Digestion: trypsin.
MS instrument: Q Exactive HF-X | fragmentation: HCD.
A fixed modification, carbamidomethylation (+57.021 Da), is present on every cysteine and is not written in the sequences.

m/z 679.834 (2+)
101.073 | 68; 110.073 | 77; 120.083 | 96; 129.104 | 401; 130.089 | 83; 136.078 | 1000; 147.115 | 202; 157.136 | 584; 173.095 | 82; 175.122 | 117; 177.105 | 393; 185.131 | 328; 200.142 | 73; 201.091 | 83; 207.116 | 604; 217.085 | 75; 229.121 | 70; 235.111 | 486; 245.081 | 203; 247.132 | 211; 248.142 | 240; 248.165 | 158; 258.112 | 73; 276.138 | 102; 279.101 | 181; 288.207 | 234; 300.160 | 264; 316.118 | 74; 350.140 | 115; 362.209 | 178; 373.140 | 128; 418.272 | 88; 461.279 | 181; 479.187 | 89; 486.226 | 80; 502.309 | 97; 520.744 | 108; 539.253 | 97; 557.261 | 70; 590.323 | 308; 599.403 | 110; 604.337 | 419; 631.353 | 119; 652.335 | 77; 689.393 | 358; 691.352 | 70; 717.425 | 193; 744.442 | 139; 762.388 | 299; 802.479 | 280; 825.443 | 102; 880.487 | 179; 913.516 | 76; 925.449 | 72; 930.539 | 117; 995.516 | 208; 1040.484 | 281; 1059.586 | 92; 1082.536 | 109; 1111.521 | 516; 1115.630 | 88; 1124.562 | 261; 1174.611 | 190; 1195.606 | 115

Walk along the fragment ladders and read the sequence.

The uncharged mass of the precursor at m/z 679.834 (2+) is 1357.653 Da.

y ions read from the C-terminal end; the starting point is water plus a proton (19.018):
y1 147.115: +128.097 = K
y2 248.165: +101.050 = T
y4 418.272: +170.107 = a gap that may be A + V, or G + L/I (this step gives no order)
y ion 604.337: +186.065 = a gap that may be W, or A + D, or E + G (this step gives no order)
y ion 717.425: +113.088 = L/I
y ion 880.487: +163.062 = Y
y ion 995.516: +115.029 = D
y ion 1124.562: +129.046 = E
y ion 1195.606: +71.044 = A
What remains between the final y ion and the whole peptide (MH+)? 163.05 = Y

b series, read from the N-terminus, starting from a proton (1.007):
b2 235.111: +234.104 = a gap that may be A + Y, or F + S, or H + P (this step gives no order)
b4 479.187: +244.076 = a gap that may be D + E, or M(+15.99) + P (this step gives no order)
b ion 1111.521: +632.334 = an open gap
Last b -> MH+ - H2O (whole peptide): 229.13 = a gap that may be K + T (this step gives no order)

These singly charged ions give only part of the sequence: YAEDYL<gap 186.065><gap 170.107>TK. L stands for leucine or isoleucine, which have the same mass.

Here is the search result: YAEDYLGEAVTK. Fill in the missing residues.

GE weighs 186.064, for the gap of 186.065.
AV weighs 170.106, for the gap of 170.107.
Calculated mass 1357.640 Da; observed 1357.653 Da.

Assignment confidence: very high, 99%
Identified fragments:
* 129.10 = y1-H2O
* 130.09 = y1-NH3
* 136.08 = imm Y
* 147.12 = y1
* 207.12 = a2
* 235.11 = b2
* 248.17 = y2
* 258.11 = int GEA
* 300.16 = int LGE
* 316.12 = int AED
* 418.27 = y4
* 479.19 = b4
* 604.34 = y6
* 717.43 = y7
* 880.49 = y8
* 995.52 = y9
* 1111.52 = b10
* 1124.56 = y10
* 1195.61 = y11